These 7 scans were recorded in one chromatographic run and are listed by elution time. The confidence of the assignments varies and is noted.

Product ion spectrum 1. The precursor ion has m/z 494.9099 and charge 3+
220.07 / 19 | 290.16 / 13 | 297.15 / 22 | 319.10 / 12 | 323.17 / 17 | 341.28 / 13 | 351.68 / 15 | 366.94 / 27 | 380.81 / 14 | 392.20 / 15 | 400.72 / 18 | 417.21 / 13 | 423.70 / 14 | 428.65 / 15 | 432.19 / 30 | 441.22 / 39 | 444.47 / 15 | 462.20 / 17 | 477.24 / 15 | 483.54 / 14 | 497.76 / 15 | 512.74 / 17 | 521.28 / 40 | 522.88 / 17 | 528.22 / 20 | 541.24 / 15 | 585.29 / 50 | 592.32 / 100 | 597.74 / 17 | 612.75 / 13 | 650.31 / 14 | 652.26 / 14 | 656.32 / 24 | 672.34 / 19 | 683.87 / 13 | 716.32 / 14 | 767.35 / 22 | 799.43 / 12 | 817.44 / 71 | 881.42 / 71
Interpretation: AVSC(cam)ALPQAPM(ox)HGK, probability 90%
Protein: Beta-2-glycoprotein 1 (APOH, A0A060WFS6)
Stretches of unproven order: A1-A5, P7-Q8, P10-K14
Assigned peaks: 585.29 -> y5, 656.32 -> y6, 881.42 -> y8, 441.22 -> y8^2+, 497.76 -> y9^2+, 521.28 -> y5-64, 592.32 -> y6-64, 767.35 -> y7-17, 817.44 -> y8-64, 297.15 -> internal PQA, 432.19 -> internal SC(cam)AL, 541.24 -> internal PQAPM(ox)

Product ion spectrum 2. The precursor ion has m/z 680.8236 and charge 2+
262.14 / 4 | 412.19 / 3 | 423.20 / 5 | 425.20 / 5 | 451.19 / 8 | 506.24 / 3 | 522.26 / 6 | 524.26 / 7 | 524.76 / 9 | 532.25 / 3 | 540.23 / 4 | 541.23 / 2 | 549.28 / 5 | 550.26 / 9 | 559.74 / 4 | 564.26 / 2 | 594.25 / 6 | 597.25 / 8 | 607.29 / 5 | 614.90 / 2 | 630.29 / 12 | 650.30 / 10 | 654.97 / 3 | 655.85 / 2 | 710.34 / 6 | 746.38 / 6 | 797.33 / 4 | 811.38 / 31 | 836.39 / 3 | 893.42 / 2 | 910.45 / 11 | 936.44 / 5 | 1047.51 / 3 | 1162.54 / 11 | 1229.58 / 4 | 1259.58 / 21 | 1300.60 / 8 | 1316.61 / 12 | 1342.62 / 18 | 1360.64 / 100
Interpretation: TPDHVTIGDYDK, probability 99%
Stretches of unproven order: D11-K12
Assigned peaks: 262.14 -> y2, 425.20 -> y3, 540.23 -> y4, 597.25 -> y5, 710.34 -> y6, 811.38 -> y7, 910.45 -> y8, 1047.51 -> y9, 524.26 -> y9^2+, 1162.54 -> y10, 1259.58 -> y11, 630.29 -> y11^2+, 451.19 -> b4, 550.26 -> b5, 936.44 -> b9, 893.42 -> y8-17, 532.25 -> b5-18, 746.38 -> b7-18, 522.26 -> a5, 1360.64 -> precursor

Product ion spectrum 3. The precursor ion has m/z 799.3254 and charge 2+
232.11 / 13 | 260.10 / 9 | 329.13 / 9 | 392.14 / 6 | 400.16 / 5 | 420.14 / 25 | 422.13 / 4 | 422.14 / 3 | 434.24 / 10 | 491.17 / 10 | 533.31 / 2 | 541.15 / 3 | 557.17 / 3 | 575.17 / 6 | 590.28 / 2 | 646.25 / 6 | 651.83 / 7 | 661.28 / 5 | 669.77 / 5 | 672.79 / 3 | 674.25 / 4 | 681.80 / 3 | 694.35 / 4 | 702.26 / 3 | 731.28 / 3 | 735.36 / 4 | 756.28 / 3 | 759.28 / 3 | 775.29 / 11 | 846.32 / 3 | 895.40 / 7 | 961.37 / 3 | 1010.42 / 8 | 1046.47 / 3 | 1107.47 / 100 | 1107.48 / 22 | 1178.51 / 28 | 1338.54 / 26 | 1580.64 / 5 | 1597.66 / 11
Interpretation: C(cam)VC(cam)APDC(cam)SDVTWK, probability 99%
Stretches of unproven order: C1-V2, S8-D9, T11-K13
Assigned peaks: 434.24 -> y3, 533.31 -> y4, 735.36 -> y6, 895.40 -> y7, 1010.42 -> y8, 1107.47 -> y9, 1178.51 -> y10, 1338.54 -> y11, 669.77 -> y11^2+, 260.10 -> b2, 420.14 -> b3, 491.17 -> b4, 232.11 -> a2, 392.14 -> a3, 329.13 -> internal C(cam)AP, 575.17 -> internal PDC(cam)SD, 674.25 -> internal PDC(cam)SDV

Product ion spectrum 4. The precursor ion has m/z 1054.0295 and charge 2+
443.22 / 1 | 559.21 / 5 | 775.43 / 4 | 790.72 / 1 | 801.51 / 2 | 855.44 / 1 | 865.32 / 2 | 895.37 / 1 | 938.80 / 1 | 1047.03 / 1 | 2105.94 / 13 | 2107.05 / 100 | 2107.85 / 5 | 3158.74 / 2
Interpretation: TNGGNDPKPGTPPAPSSPFLR, probability 60%; or something unlisted, probability 40%
Assigned peaks: 559.21 -> b6, 2107.05 -> precursor

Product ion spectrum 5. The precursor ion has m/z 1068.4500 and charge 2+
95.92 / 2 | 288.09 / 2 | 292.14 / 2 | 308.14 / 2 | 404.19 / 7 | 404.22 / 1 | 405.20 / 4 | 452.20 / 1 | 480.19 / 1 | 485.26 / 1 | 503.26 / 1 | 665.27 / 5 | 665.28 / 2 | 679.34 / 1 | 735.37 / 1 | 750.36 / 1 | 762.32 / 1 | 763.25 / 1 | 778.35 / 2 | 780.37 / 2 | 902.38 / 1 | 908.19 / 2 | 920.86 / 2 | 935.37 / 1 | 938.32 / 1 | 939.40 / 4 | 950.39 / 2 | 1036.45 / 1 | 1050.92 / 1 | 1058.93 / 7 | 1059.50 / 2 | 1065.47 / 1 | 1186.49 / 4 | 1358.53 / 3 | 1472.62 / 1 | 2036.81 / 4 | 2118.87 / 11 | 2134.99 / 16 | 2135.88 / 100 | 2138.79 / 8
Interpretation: VC(cam)GYNALGDGNYSDM(ox)VPC(cam)K, probability 90%
Stretches of unproven order: C2-Y4, N5-A6, G8-D9, G10-M15, P17-K19
Assigned peaks: 404.19 -> y3, 503.26 -> y4, 1186.49 -> y10, 1358.53 -> y12, 2036.81 -> y18, 480.19 -> b4, 665.27 -> b6, 778.35 -> b7, 950.39 -> b9, 750.36 -> a7, 1036.45 -> precursor-64^2+, 2135.88 -> precursor

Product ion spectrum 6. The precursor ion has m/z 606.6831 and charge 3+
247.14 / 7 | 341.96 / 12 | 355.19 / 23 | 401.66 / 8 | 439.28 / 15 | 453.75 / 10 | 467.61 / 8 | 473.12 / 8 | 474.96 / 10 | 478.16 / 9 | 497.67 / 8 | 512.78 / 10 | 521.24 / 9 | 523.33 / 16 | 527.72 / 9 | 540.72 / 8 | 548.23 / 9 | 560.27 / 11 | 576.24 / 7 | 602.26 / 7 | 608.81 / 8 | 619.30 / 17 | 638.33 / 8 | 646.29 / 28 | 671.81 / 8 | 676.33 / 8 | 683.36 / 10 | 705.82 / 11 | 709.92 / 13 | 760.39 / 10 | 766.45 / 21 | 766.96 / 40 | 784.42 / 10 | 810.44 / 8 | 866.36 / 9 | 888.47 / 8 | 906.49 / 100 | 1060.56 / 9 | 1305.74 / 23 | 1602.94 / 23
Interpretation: SQAIITGLKPGTEYVIK, probability 90%
Stretches of unproven order: S1-Q2, T6-K9, P10-K17
Assigned peaks: 906.49 -> y8, 453.75 -> y8^2+, 1305.74 -> y12, 709.92 -> y13^2+, 766.45 -> y14^2+, 1602.94 -> y15, 888.47 -> y8-18, 548.23 -> internal PGTEY

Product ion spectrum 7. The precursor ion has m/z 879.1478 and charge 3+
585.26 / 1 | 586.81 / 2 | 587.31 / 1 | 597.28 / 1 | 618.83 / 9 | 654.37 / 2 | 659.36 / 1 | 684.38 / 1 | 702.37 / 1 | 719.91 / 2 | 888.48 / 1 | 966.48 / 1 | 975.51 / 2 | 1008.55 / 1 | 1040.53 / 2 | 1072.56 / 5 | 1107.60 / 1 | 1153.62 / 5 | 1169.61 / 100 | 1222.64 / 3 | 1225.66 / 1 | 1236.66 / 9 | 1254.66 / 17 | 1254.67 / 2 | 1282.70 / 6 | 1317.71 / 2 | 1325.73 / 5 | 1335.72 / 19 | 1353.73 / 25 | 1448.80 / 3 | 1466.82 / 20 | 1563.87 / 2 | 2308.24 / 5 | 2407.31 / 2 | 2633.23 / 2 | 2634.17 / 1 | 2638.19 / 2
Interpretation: LDVGSDVRPTLTVLPPSSVELQQGK, probability 90%
Stretches of unproven order: L1-D2, G4-T10, S18-V19, E20-K25
Assigned peaks: 702.37 -> y6, 888.48 -> y8, 975.51 -> y9, 1072.56 -> y10, 1169.61 -> y11, 1282.70 -> y12, 2308.24 -> y22, 2407.31 -> y23, 1040.53 -> b10, 1153.62 -> b11, 1254.67 -> b12, 1353.73 -> b13, 1466.82 -> b14, 1563.87 -> b15, 1236.66 -> b12-18, 618.83 -> b12-18^2+, 1335.72 -> b13-18, 1448.80 -> b14-18, 1325.73 -> a13, 597.28 -> internal PPSSVE

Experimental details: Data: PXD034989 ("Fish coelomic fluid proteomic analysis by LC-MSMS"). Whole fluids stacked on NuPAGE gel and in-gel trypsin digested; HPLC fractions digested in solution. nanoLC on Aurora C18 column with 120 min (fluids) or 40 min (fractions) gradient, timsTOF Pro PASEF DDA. Digestion was done with trypsin. Mass spectrometer: timsTOF Pro.